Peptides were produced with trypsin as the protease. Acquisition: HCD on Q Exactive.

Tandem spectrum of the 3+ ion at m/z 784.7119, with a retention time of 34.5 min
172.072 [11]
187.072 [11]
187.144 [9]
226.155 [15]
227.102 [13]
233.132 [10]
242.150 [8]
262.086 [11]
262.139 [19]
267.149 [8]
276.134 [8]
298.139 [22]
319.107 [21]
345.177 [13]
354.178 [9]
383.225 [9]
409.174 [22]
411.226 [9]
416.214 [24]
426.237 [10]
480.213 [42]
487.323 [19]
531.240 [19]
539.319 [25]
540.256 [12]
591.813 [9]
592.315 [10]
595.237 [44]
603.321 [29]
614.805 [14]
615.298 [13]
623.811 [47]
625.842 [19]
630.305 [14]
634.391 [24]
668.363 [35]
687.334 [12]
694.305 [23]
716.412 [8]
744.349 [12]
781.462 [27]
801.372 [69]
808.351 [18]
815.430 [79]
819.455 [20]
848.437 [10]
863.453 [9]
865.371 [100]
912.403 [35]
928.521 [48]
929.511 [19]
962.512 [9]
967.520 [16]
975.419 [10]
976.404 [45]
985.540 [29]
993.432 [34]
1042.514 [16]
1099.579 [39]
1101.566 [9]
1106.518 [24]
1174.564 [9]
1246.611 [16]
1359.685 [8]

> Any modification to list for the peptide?
Reportable modification: yes; oxidation on M11 and oxidation on M19.

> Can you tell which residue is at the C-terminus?
It is lysine (K).

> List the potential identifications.
KPEAIEFIGNM[+15.9949]LQGNVDAM[+15.9949]DK
ID confidence: 99%

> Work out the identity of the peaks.
y8 at 865.371, b7 at 815.430, y8-CH4SO at 801.372, b8 at 928.521, b11++ at 623.811, y9-NH3 at 976.404, y5 at 595.237, y4 at 480.213, b10 at 1099.579, b6 at 668.363, y9 at 993.432, b9 at 985.540, b5 at 539.319, y10 at 1106.518, y4-CH4SO at 416.214, y6 at 694.305, y3 at 409.174, internal PEA at 298.139, internal GNM[+15.9949] at 319.107, y5-CH4SO at 531.240, y2 at 262.139, y7 at 808.351, b9-H2O at 967.520, y10-CH4SO at 1042.514, b11 at 1246.611, b2 at 226.155, y6-CH4SO at 630.305, b11-H2O++ at 614.805, internal PE at 227.102, y3-CH4SO at 345.177, b11-NH3++ at 615.298, internal PEAIEF at 687.334, y7-CH4SO at 744.349, internal GN at 172.072, internal NM[+15.9949] at 262.086, internal DA at 187.072, y9-H2O at 975.419, b4 at 426.237, internal PEAI at 411.226, internal LQ at 242.150, b12 at 1359.685